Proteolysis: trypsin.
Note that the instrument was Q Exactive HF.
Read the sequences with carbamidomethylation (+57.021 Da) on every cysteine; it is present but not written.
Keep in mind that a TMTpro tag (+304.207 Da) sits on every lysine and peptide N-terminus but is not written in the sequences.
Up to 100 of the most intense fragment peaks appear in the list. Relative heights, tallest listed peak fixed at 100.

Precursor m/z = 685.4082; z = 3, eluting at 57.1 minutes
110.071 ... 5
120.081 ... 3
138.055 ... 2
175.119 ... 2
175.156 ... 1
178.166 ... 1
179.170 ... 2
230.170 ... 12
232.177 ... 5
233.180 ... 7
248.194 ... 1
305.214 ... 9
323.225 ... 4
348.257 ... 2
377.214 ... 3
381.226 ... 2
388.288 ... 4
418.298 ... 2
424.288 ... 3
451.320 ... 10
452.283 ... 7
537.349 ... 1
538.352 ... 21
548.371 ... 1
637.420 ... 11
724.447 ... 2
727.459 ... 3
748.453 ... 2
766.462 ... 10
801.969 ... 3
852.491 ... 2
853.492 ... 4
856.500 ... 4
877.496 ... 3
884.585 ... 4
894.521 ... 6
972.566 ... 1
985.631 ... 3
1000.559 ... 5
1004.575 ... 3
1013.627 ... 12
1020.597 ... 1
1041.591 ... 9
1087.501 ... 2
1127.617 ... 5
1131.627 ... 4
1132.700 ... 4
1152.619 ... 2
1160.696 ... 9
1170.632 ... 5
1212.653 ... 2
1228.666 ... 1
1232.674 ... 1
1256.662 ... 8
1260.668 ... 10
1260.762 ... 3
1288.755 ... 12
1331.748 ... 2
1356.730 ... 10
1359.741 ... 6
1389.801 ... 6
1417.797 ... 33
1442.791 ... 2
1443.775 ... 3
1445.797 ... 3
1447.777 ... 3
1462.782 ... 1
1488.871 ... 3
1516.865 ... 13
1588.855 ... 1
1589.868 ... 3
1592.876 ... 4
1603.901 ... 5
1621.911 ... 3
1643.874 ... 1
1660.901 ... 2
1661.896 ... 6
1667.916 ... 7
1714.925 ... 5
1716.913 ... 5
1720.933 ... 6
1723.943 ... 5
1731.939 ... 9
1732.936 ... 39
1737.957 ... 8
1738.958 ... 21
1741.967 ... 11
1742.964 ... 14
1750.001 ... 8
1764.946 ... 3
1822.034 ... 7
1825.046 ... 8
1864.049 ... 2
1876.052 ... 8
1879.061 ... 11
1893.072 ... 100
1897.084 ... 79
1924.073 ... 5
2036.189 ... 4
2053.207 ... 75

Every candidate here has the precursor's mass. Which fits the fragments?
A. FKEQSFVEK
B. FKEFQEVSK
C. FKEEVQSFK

The answer is FKEFQEVSK, option B.

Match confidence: almost certain, 99%
Ions assigned: 120.081 = imm. F, 305.214 = intact tag, 424.288 = a_1, 451.320 = y_1, 452.283 = b_1, 538.352 = y_2, 637.420 = y_3, 748.453 = y_4-H2O, 766.462 = y_4, 801.969 = y_8++, 877.496 = y_5-NH3, 884.585 = b_2, 894.521 = y_5, 985.631 = a_3, 1013.627 = b_3, 1041.591 = y_6, 1132.700 = a_4, 1152.619 = y_7-H2O, 1160.696 = b_4, 1170.632 = y_7, 1260.762 = a_5, 1288.755 = b_5, 1389.801 = a_6, 1417.797 = b_6, 1488.871 = a_7, 1516.865 = b_7, 1603.901 = b_8